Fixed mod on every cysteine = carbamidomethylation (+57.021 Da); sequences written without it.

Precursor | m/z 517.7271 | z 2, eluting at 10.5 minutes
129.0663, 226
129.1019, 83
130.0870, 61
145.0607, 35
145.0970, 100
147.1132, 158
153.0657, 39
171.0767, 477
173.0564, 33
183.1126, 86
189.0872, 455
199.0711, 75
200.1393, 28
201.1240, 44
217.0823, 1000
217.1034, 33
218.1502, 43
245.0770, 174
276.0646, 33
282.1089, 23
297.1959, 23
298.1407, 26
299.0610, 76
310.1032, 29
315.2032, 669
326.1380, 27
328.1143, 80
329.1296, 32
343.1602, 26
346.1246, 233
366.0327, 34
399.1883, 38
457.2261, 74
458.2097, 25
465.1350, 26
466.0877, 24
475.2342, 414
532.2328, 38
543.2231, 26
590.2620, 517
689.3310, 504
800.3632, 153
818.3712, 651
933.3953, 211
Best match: TDEVDCPAK (99%)
Modified residues: only the fixed ones | Molecular formula: C41H67N11O18S | Error: +1.0 ppm | Intensity explained: 80% | Bond coverage: 8 of 8 | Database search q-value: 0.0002 | Measured neutral mass: 1033.440 Da | Order not fixed by the main ion series: none
Marked peaks: y1-H2O 129.1019; y1-NH3 130.0870; y1 147.1132; a2 189.0872; b2-H2O 199.0711; y2-H2O 200.1393; y2-NH3 201.1240; b2 217.0823; y2 218.1502; internal DE 245.0770; internal DC 276.0646; y3 315.2032; b3-H2O 328.1143; internal CPA 329.1296; b3 346.1246; y4-H2O 457.2261; y4-NH3 458.2097; y4 475.2342; y5 590.2620; y6 689.3310; y7-H2O 800.3632; y7 818.3712; y8 933.3953

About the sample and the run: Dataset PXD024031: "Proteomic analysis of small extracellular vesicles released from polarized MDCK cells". This sample is of Canis lupus familiaris origin. Recorded for this sample: strain: MDCK; material: small extracellular vesicles (100,000 g pellet) from conditioned medium; medium: culture medium without fetal bovine serum. Cleaved with trypsin. Run on Q Exactive.